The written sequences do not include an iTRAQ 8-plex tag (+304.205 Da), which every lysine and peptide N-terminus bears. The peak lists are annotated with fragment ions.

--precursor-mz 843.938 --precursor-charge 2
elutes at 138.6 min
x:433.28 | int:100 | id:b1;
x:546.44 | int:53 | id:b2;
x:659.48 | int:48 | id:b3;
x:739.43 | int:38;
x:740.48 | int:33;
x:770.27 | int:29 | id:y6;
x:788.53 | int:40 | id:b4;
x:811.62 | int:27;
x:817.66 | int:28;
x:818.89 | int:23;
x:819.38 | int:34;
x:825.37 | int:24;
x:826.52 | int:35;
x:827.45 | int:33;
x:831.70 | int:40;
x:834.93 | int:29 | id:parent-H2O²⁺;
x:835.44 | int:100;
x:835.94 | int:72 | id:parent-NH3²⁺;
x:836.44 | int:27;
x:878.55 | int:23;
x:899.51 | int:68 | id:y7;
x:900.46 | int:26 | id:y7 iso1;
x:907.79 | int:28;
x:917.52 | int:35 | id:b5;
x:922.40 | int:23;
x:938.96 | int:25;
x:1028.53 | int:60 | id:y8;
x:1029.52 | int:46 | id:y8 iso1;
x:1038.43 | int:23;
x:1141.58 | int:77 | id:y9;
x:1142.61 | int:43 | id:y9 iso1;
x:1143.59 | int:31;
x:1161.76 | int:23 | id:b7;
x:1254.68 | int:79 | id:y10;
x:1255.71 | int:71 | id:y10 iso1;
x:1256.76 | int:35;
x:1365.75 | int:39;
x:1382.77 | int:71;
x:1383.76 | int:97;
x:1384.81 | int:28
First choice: QLLEEMLTSYR
Probability: 99%
Alternative assignments: none
PTMs: only the fixed ones
Bonds covered: 6 of 10

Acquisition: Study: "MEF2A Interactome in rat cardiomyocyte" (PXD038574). The specimen is from Rattus norvegicus. Experimental condition: strain: Sprague Dawley; material: primary neonatal cardiomyocytes; treatment: anti-Flag immunoprecipitation; medium: DMEM/F12 with 10% fetal bovine serum; mixed conditions: 3 Flag-MEF2A transfected and 3 non-transfected control IPs. Peptides were generated by digestion with trypsin. The instrument in this experiment was Orbitrap Fusion; ions were fragmented by CID. The fragment scans are low resolution (about ±0.5 m/z).